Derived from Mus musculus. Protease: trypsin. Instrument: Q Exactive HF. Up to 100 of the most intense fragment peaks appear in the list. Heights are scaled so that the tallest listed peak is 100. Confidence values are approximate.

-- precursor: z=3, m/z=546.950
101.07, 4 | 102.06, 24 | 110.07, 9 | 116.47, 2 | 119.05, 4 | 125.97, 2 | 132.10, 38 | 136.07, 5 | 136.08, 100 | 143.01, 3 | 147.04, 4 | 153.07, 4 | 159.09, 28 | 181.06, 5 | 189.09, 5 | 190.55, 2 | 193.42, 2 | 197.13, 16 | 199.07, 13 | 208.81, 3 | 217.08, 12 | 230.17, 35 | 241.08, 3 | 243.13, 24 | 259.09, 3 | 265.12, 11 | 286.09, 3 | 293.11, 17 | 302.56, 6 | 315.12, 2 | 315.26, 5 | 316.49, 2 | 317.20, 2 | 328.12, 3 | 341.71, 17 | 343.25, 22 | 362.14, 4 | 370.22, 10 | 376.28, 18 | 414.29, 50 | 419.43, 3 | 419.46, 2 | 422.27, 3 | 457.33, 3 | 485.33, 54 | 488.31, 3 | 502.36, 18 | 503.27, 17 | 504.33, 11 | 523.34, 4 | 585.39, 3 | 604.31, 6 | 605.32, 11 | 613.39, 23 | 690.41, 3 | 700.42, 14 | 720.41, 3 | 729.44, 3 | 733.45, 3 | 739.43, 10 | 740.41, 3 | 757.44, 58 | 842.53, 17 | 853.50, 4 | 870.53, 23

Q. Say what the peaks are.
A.
ion	m/z
y1 +L	132.10
b1 +(tmt)-L	343.25
b2 +A	414.29
b3 +A	485.33
b4 +Q	613.39
b5 +S	700.42
b6 +G	757.44
b7 +L	870.53
y2-H2O	243.13
b6-H2O	739.43
b6-NH3	740.41
b7-NH3	853.50
a1	315.26
a3	457.33
a4	585.39
a7	842.53
internal-ES-CO	189.09
internal-ES-H2O	199.07
internal-ES	217.08
internal-EE-H2O	241.08
internal-EE	259.09
internal-YE-CO	265.12
internal-YE	293.11
imm. Q	101.07
imm. E	102.06
imm. Y	136.08
intact tag	230.17

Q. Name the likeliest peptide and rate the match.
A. (tmt)-LAAQSGLYESEEL
Reliability: 0.90

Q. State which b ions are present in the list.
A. b1, b2, b3, b4, b5, b6 and b7.

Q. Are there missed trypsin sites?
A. Zero missed sites.